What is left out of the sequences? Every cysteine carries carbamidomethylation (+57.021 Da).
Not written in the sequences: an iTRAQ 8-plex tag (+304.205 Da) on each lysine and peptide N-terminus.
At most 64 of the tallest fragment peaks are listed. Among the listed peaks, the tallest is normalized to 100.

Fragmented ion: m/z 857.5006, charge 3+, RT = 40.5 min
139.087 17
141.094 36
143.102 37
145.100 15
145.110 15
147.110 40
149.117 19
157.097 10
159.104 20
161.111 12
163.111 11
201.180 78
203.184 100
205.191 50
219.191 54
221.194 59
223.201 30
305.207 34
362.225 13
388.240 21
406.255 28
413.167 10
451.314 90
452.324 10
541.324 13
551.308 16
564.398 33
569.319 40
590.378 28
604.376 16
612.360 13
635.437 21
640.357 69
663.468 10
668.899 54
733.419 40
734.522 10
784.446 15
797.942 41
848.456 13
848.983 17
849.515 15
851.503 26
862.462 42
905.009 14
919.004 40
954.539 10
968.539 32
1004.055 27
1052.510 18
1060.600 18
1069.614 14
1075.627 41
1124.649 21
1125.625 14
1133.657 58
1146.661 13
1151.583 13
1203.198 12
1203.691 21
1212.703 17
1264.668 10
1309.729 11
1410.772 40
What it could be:
1) KKEEEELVALK, carrying a calcium ion in place of two protons (+37.947 Da) at an undetermined site	90%
Matched peaks: 451.314 (y1) | 564.398 (y2) | 635.437 (y3) | 668.899 (b3^2) | 733.419 (b4^2) | 797.942 (b5^2) | 862.462 (b6^2) | 919.004 (b7^2) | 968.539 (b8^2) | 1004.055 (b9^2) | 1060.600 (b10^2) | 851.503 (precursor-H2O^3)

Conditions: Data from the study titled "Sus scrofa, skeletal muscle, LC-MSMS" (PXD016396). Source species: Sus scrofa domesticus. Sample details: run type: fraction series; strain: Duroc x Landrace x Large White crossbred; material: longissimus dorsi skeletal muscle; multiplexed diets: control (1.31% lysine), lysine deficiency (0.83% lysine), lysine rescue, pooled reference; fraction: 8. Proteins were subjected to digestion with trypsin. Mass spectrometer Orbitrap Fusion, fragmentation HCD.